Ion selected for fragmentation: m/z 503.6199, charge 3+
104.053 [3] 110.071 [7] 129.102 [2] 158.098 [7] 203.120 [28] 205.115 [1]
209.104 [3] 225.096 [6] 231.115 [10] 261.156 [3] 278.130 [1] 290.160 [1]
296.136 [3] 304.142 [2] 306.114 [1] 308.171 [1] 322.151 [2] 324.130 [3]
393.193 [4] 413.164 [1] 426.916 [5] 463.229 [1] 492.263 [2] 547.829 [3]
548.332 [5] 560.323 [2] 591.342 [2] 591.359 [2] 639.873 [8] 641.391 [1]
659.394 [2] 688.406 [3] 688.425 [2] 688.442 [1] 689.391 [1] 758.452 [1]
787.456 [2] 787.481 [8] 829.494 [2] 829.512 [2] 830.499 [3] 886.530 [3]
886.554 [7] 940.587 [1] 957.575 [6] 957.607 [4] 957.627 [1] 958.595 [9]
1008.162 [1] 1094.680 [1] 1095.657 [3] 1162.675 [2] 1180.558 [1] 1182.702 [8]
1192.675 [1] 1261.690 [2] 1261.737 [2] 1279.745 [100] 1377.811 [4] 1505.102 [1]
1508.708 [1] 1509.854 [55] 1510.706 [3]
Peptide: MVPSHAVVARTVGGK
Conf.: 0.99
Matched intensity: 33% | Cleavages seen: 9 of 14 | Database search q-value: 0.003 | Precursor neutral mass: 1507.838 Da | Stretches of unproven order: A9-V12, G13-K15
Fragment matches: 261.16 y3, 688.41 y7, 787.48 y8, 886.55 y9, 957.58 y10, 1094.68 y11, 547.83 y11++, 591.34 y12++, 639.87 y13++, 426.92 y13+++, 1377.81 y14, 689.39 y14++, 231.12 b2, 129.10 y1-H2O, 940.59 y10-NH3, 1261.69 y13-NH3, 203.12 a2, 278.13 SHA-H2O internal, 296.14 SHA internal, 304.14 PSH-H2O internal, 308.17 HAV internal, 322.15 PSH internal, 393.19 PSHA internal, 492.26 PSHAV internal, 104.05 imm M, 110.07 imm H

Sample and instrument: The sample analysed here came from Homo sapiens. Experimental condition: run type: fraction series; strain: IHW09075; material: HLA-homozygous B lymphoblastoid cells; medium: RPMI with 15% fetal bovine serum and sodium pyruvate; extract: HLA-DQ-bound peptides (SPVL3 antibody affinity eluate); fraction: RP-HPLC fraction 17. The samples were not digested with a protease. Acquisition was done on TripleTOF 5600.